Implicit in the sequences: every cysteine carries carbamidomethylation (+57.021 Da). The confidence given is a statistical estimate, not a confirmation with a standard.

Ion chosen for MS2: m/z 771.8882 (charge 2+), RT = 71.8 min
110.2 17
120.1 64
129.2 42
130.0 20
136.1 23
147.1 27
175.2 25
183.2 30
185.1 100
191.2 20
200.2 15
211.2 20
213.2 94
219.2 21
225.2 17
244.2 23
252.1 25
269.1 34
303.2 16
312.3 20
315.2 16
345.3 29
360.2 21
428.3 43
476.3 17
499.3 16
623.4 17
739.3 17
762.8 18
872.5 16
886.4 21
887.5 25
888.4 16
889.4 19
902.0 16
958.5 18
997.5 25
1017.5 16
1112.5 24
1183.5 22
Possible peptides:
- LVFADGSETFDTLK [99%]
Modified residues: none
Elemental formula: C70H107N15O24
Explained intensity: 46%
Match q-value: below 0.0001
Marked peaks: y(1) at 147.1, y(4) at 476.3, y(5) at 623.4, y(9) at 997.5, y(9)²⁺ at 499.3, y(10) at 1112.5, y(11) at 1183.5, b(2) at 213.2, b(3) at 360.2, y(1)-H2O at 129.2, a(2) at 185.1, precursor-H2O²⁺ at 762.8, immonium F at 120.1

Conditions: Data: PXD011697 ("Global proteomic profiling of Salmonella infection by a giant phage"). Experimental condition: organism: Salmonella enterica serovar Typhimurium; material: cells; medium: M9CA medium with glucose. Proteolysis was carried out with trypsin. The experiment used Orbitrap Fusion Lumos as its mass spectrometer. Fragment tolerance: 0.5 m/z.